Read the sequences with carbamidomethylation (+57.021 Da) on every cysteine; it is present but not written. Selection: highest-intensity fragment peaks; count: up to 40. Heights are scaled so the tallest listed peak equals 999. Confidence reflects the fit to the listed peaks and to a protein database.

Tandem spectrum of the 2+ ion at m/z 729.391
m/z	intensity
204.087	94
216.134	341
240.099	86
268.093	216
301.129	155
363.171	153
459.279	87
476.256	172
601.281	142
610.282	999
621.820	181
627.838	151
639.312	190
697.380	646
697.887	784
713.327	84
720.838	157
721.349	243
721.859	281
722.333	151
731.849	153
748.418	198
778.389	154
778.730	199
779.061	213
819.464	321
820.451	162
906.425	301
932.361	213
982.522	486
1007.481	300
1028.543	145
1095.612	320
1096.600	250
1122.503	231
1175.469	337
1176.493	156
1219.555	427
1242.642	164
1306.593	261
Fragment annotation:
216.134	b2
363.171	b3
476.256	b4
621.820	y11^2
639.312	b5
748.418	y7
819.464	y8
982.522	y9
1095.612	y10
1242.642	y11
Sequence: SKM(ox)IYASSKDAIK
Confidence: 90%
Alternative assignments: nothing close
Modified residues: oxidation on M3; Monoisotopic mass: 1456.7596 Da; Share of listed intensity explained: 25%; Bonds covered: 5 of 12; Measured neutral mass: 1456.767 Da

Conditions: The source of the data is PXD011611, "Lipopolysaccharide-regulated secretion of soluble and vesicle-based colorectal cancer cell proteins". In terms of species, the sample is from Homo sapiens. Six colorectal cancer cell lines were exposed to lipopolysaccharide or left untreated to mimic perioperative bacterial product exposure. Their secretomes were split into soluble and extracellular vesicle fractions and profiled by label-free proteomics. Conditions of this sample: health: colorectal cancer. Protease used: trypsin. Measured on Q Exactive (HCD).